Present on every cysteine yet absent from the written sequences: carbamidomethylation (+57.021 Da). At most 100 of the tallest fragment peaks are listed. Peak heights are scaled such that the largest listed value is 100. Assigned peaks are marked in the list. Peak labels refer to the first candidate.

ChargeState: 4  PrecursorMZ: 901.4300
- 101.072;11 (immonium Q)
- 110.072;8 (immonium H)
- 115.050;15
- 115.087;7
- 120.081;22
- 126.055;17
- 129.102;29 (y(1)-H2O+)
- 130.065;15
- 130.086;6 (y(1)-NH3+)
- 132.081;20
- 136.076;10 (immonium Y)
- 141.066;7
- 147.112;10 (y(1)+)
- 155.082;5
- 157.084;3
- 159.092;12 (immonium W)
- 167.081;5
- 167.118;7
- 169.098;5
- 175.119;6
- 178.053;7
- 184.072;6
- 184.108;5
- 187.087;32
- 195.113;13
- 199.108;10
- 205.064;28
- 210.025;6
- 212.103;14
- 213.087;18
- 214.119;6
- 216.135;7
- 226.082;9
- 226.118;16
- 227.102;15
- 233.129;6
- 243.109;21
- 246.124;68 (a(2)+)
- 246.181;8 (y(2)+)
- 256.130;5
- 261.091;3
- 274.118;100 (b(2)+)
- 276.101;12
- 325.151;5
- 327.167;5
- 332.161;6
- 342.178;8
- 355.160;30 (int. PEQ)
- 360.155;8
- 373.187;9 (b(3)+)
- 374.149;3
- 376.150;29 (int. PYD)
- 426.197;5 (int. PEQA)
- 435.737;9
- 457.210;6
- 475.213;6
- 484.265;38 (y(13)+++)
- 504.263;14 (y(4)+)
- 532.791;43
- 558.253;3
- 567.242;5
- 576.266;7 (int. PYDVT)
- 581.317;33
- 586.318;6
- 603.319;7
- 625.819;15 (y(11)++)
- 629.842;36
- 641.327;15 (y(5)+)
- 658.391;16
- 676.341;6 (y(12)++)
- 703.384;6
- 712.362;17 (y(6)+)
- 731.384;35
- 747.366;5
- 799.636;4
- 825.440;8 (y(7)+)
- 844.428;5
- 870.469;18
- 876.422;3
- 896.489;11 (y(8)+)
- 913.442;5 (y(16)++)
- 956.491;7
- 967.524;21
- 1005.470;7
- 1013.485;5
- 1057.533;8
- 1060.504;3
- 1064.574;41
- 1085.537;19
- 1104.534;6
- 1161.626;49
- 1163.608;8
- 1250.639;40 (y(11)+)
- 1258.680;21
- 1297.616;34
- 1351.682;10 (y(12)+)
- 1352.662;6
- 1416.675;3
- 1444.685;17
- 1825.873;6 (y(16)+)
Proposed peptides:
- SWVN[+0.9840]QMESQTGEASKLPYDVTPEQALAHEEVK - 40%
- SWVNQ[+0.9840]MESQTGEASKLPYDVTPEQALAHEEVK - 25%
- SWVNQMESQ[+0.9840]TGEASKLPYDVTPEQALAHEEVK - 20%
- anything else - 15%
Organism: Homo sapiens; Observed mass: 3601.691 Da

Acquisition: The sample under study is from Homo sapiens. Sample details: material: peripheral blood mononuclear cells; treatment: inflammatory stimulation plus dexamethasone; extract: cytoplasmic proteins. The proteins had been digested by trypsin. The technique used to fragment the peptides was HCD.